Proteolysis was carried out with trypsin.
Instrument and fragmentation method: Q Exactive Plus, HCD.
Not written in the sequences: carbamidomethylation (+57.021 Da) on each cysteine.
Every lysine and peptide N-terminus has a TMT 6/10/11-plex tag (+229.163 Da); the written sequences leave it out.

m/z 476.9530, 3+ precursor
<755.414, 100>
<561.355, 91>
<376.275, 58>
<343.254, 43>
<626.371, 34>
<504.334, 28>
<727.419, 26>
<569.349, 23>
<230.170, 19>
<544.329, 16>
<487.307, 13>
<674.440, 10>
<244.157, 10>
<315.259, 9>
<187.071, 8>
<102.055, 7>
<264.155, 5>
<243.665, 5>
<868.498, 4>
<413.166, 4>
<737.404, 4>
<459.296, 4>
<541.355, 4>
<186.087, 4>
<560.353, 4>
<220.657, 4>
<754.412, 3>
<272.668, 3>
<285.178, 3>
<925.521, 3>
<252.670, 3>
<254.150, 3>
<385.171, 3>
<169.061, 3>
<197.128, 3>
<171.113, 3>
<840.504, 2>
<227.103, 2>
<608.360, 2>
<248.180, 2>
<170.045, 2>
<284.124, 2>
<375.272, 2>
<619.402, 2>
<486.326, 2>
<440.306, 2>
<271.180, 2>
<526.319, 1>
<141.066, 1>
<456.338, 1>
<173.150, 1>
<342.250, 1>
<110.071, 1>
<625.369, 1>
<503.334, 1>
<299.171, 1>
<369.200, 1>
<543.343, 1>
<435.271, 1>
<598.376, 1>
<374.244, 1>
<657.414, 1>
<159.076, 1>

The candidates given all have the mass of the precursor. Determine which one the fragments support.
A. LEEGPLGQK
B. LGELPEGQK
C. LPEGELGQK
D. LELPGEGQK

Choose C, LPEGELGQK.

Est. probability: 0.99
Marked peaks: {"E immonium": 102.055, "int EG-CO": 159.076, "int EG-H2O": 169.061, "int LG": 171.113, "int GQ": 186.087, "int EG": 187.071, "int PE": 227.103, "intact tag": 230.170, "y2-NH3++": 244.157, "y2++": 252.670, "y3-NH3++": 272.668, "int PEG": 284.124, "int LGQ": 299.171, "a1": 315.259, "b1": 343.254, "y1": 376.275, "int PEGE": 413.166, "b2": 440.306, "y2-H2O": 486.326, "y2-NH3": 487.307, "y2": 504.334, "a3": 541.355, "y3-H2O": 543.343, "y3-NH3": 544.329, "y3": 561.355, "b3": 569.349, "a4": 598.376, "b4-H2O": 608.360, "b4": 626.371, "y4-NH3": 657.414, "y4": 674.440, "a5": 727.419, "b5-H2O": 737.404, "b5": 755.414, "a6": 840.504, "b6": 868.498, "b7": 925.521}